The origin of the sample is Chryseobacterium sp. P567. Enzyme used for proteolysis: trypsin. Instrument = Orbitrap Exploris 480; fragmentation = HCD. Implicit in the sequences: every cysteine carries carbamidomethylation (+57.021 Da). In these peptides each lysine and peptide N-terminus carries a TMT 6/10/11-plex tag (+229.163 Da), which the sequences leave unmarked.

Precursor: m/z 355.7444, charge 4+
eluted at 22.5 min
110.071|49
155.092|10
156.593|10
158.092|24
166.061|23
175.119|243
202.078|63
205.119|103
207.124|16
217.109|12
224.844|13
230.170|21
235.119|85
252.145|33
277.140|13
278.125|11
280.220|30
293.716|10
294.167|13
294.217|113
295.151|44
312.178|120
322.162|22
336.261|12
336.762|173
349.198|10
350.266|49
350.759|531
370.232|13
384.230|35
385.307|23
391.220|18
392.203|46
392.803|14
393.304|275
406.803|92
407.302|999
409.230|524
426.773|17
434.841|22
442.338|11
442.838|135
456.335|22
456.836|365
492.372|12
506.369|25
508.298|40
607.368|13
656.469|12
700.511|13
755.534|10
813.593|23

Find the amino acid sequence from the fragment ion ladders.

From precursor m/z 355.7444 and charge 4+, the neutral mass comes to 1418.948 Da.

y ladder, read from the C-terminal end, beginning with water plus a proton (19.018):
y1 175.119: +156.101 = R
y2 312.178: +137.059 = H
y3 409.230: +97.052 = P
y4 508.298: +99.068 = V
y5 607.368: +99.070 = V
End of the y ladder to MH+: 812.59 = residues not identified by this step

b ladder (N-terminus first), start = proton (1.007):
b2 700.511: +699.504 = tentatively K(+229.16) + L/I, after taking off the terminal +229.16, order unknown
b3 813.593: +113.082 = L/I

What the steps support is <699.504>LVVPHR; they leave the rest open. Any L could be I.

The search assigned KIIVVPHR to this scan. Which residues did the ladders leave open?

(+229.16)-K(+229.16)I accounts for the 699.504 gap (calc. 699.505).
Whole peptide: calculated 1418.949 Da, measured 1418.948.

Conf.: near certain
Interpreted peaks: immonium H at 110.071, y2^2+ at 156.593, y1-NH3 at 158.092, y1 at 175.119, y3^2+ at 205.119, int(PH-CO) at 207.124, intact tag at 230.170, int(PH) at 235.119, y2-H2O at 294.167, b1^2+ at 294.217, y2-NH3 at 295.151, y2 at 312.178, b2^2+ at 350.759, y3-H2O at 391.220, y3-NH3 at 392.203, b3^2+ at 407.302, y3 at 409.230, b4^2+ at 456.836, b5^2+ at 506.369, y4 at 508.298, y5 at 607.368, b2 at 700.511, b3 at 813.593